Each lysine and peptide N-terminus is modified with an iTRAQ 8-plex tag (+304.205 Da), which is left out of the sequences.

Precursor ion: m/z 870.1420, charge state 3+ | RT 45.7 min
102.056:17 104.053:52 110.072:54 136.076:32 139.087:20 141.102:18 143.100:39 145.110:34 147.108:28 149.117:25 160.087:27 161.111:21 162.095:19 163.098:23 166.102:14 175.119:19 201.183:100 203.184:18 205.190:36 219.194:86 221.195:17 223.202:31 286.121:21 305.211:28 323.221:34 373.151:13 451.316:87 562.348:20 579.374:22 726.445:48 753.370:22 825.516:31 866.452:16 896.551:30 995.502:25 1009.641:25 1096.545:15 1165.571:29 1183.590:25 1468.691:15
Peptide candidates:
  TMTDLETSMATIIAVFQK [99%]
PTMs: only the fixed ones | Chemical formula: C101[13C]14H194N26[15N]2O35S2 | Precursor error: -2.7 ppm | Matched intensity: 41% | Bond coverage: 11 of 17 | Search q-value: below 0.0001 | Residues the ladder does not order: T1-D4, M9-I12
Assigned peaks:
102.056,immonium E
104.053,immonium M
305.211,intact tag
451.316,y1+
562.348,y2-NH3+
579.374,y2+
726.445,y3+
753.370,b4+
825.516,y4+
866.452,b5+
896.551,y5+
995.502,b6+
1009.641,y6+
1096.545,b7+
1165.571,b8-H2O+
1183.590,b8+
1468.691,b11-H2O+

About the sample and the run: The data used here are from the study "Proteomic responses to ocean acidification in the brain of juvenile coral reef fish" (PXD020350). The sample under study is from Acanthochromis polyacanthus. The sample: material: whole brain; time: juvenile, 5 weeks old; extract: protein, tryptic peptides, SCX fractionated; mixed channels: control and elevated CO2 (short-term, long-term, inter-generational) for sensitive and tolerant parental phenotypes. enzyme=trypsin. Measurements were performed with Q Exactive HF as the instrument.